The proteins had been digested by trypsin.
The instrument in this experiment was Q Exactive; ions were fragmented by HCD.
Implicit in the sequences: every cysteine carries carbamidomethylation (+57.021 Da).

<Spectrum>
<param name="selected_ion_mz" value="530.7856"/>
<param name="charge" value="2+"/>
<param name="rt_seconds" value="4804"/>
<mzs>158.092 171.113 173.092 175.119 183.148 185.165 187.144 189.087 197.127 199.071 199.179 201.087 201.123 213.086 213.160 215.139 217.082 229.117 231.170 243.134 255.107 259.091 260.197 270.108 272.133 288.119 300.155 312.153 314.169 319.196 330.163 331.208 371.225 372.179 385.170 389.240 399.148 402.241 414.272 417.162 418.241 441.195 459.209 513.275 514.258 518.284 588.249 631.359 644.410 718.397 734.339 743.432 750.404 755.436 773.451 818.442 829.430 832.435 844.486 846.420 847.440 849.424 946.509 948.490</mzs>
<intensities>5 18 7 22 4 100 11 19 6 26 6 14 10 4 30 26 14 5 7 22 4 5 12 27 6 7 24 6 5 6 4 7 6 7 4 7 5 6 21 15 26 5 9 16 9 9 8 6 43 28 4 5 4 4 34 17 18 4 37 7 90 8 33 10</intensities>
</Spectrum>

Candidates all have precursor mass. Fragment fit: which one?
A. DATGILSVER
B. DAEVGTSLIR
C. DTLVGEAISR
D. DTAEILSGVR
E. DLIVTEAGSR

D - DTAEILSGVR. Totals of matched b and y ions: 3 for A, 1 for B, 4 for C, 9 for D and 2 for E.

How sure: 0.99
Peak annotations:
m/z 158.09: y1-NH3
m/z 175.12: y1
m/z 189.09: a2
m/z 199.07: b2-H2O
m/z 217.08: b2
m/z 270.11: b3-H2O
m/z 288.12: b3
m/z 314.17: int(AEI)
m/z 331.21: y3
m/z 399.15: b4-H2O
m/z 417.16: b4
m/z 418.24: y4
m/z 644.41: y6
m/z 755.44: y7-H2O
m/z 773.45: y7
m/z 844.49: y8
Further peaks fit a co-eluting peptide: IVESLEELK (2+), giving b2 213.16, y2 260.20, y3 389.24, y4 518.28, y6 718.40, y7 847.44, y8 946.51